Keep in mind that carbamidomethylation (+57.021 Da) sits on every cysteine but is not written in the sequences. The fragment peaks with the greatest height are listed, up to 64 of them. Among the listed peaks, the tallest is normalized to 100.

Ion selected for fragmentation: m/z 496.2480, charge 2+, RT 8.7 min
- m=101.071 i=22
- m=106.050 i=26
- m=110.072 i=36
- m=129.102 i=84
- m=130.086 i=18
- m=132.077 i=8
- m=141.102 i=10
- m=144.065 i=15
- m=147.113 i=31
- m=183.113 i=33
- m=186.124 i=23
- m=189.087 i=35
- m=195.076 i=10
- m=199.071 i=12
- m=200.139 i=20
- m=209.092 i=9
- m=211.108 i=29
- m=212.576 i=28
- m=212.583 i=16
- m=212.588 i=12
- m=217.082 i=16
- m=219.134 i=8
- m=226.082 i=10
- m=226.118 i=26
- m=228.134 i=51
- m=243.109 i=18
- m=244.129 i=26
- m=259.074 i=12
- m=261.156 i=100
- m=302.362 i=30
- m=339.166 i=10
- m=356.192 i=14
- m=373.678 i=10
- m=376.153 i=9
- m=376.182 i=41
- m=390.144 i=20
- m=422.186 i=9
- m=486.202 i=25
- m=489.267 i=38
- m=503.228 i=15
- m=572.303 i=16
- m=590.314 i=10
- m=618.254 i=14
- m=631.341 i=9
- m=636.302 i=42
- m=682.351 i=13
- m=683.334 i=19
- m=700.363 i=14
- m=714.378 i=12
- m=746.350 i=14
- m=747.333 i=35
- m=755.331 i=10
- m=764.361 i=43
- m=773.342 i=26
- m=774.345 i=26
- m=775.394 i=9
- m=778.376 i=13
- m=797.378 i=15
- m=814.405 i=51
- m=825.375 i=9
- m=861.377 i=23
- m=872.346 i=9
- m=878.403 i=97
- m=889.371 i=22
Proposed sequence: INQM(ox)IDNK
How sure: high, 99%
Lower-ranked matches: n/a
Molecular formula: C40H70N12O15S
Calculated monoisotopic mass: 990.4804 Da
Matched intensity: 61%
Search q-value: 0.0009
Residues whose order the peaks leave open: none
Fragment ions: [(101.071, "immonium Q"), (129.102, "y1-H2O"), (130.086, "y1-NH3"), (147.113, "y1"), (200.139, "a2"), (211.108, "b2-NH3"), (228.134, "b2"), (243.109, "internal-NQ"), (244.129, "y2-NH3"), (261.156, "y2"), (339.166, "b3-NH3"), (356.192, "b3"), (373.678, "y6-H2O^2+"), (376.153, "internal-M(ox)ID"), (376.182, "y3"), (390.144, "internal-NQM(ox)"), (486.202, "b4-NH3"), (489.267, "y4"), (503.228, "b4"), (572.303, "y5-CH4SO"), (636.302, "y5"), (700.363, "y6-CH4SO"), (746.350, "y6-H2O"), (747.333, "y6-NH3"), (764.361, "y6"), (814.405, "y7-CH4SO"), (861.377, "y7-NH3"), (878.403, "y7")]

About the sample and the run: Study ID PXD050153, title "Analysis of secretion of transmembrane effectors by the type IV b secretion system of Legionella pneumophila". The specimen is from Legionella pneumophila. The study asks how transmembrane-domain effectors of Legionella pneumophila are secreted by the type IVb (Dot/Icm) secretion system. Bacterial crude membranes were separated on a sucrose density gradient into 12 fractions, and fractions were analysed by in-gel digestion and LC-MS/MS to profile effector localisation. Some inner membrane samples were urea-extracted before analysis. The proteins were cleaved with trypsin. How were the spectra acquired? On Q Exactive, using HCD.